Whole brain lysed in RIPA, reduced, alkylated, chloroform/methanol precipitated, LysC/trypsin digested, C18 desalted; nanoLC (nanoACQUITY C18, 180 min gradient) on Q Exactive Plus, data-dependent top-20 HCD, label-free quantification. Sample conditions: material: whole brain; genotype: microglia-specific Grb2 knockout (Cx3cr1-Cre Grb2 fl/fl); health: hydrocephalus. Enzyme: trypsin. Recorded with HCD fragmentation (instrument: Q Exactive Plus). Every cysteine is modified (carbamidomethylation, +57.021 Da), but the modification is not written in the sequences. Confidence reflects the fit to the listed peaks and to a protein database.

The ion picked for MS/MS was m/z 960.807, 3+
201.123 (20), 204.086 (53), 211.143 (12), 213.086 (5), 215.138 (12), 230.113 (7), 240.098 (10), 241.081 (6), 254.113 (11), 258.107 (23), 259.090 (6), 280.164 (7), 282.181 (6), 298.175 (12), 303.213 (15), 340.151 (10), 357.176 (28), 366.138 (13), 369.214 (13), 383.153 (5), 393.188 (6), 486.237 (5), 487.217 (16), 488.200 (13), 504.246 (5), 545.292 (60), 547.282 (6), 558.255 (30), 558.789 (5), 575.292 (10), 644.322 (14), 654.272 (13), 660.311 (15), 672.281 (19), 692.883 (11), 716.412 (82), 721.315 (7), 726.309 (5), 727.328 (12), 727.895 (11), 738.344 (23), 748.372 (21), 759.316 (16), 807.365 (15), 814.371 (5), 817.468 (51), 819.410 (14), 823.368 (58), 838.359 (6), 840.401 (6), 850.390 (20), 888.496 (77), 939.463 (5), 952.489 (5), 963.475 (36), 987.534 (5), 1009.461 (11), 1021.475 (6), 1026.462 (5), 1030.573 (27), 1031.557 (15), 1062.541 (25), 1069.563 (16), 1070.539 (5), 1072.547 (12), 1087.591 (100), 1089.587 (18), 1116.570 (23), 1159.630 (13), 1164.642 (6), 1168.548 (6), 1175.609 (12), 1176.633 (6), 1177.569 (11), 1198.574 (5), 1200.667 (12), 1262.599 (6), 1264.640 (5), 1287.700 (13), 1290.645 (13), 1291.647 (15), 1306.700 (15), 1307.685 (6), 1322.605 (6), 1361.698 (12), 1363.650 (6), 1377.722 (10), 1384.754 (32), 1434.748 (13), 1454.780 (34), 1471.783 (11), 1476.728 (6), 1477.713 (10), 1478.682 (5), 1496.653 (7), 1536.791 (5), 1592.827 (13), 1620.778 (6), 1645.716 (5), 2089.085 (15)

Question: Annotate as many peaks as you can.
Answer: 393.188 y3 +MSR, 716.412 y6 +PII, 817.468 y7 +T, 888.496 y8 +A, 1030.573 y10 +AA, 1087.591 y11 +G, 1200.667 y12 +L, 1287.700 y13 +S, 1384.754 y14 +P, 692.883 y14++, 1471.783 y15 +S, 1262.599 y25++, 258.107 b2 +QE, 357.176 b3 +V, 504.246 b4 +F, 575.292 b5 +A, 738.344 b6 +Y, 1009.461 b9 +SPS, 1496.653 b14, 1069.563 y11-H2O, 1454.780 y15-NH3, 727.895 y15-NH3++, 240.098 b2-H2O, 241.081 b2-NH3, 340.151 b3-NH3, 486.237 b4-H2O, 487.217 b4-NH3, 558.255 b5-NH3, 721.315 b6-NH3, 807.365 b7-H2O, 230.113 a2, 201.123 SL internal, 211.143 PI internal, 280.164 PSL-H2O internal, 298.175 PSL internal, 488.200 PSSES internal

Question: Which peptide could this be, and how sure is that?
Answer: QEVFAYSPSPSSESPSLGAAATPIIMSR, probability 99%

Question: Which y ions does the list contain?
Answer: y3, y6, y7, y8, y10, y11, y12, y13, y14, y15 and y25.